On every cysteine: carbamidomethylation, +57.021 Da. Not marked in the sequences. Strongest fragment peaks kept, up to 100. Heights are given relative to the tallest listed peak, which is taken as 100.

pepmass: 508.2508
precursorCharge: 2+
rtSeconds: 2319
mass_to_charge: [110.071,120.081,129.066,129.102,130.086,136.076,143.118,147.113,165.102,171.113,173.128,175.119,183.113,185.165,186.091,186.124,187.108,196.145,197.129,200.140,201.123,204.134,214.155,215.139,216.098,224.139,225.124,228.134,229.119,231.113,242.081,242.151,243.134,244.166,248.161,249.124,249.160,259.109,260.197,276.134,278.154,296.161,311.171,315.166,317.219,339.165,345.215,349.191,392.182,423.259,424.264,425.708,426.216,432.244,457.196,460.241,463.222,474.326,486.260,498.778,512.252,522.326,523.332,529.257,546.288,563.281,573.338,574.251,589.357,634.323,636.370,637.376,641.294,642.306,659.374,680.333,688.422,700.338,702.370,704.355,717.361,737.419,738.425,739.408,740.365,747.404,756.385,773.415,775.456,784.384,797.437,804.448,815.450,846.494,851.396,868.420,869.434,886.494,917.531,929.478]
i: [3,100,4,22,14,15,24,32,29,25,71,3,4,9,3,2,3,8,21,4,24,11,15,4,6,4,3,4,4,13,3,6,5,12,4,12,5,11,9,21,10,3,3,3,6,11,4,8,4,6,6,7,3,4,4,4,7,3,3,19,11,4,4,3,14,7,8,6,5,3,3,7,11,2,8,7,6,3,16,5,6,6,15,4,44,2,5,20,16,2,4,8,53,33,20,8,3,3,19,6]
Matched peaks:
- 120.081: immonium F
- 129.102: y1-H2O
- 130.086: y1-NH3
- 136.076: immonium Y
- 147.113: y1
- 259.109: b2-NH3
- 276.134: b2
- 278.154: y2
- 349.191: y3
- 392.182: internal VEY
- 425.708: y7-H2O^2
- 463.222: internal VEYA
- 512.252: y4
- 641.294: y5
- 740.365: y6
- 851.396: y7-NH3
- 868.420: y7
Sequence: FQVEYAMK (almost certain, 99%)
PTMs: none; Theoretical neutral mass: 1014.4845 Da; Measured neutral mass: 1014.487 Da; Order not shown by the fragments: none

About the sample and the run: The sample is from Mus musculus. Nuclear/cytoplasmic protein kit extraction, sonication, acetone precipitation, trypsin digestion, DTT/IAA; nanoLC (EASY-nLC 1200, 25 cm C18, 90 min gradient) on Orbitrap Exploris 480 with FAIMS (-45/-65 V), DDA top-25 HCD. Experimental condition: material: primary myoblasts; genotype: floxed control (Tnf flox); time: 2 days differentiation; extract: cytoplasmic protein fraction. The digestion used trypsin. Spectra were acquired by HCD fragmentation; the instrument was Orbitrap Exploris 480.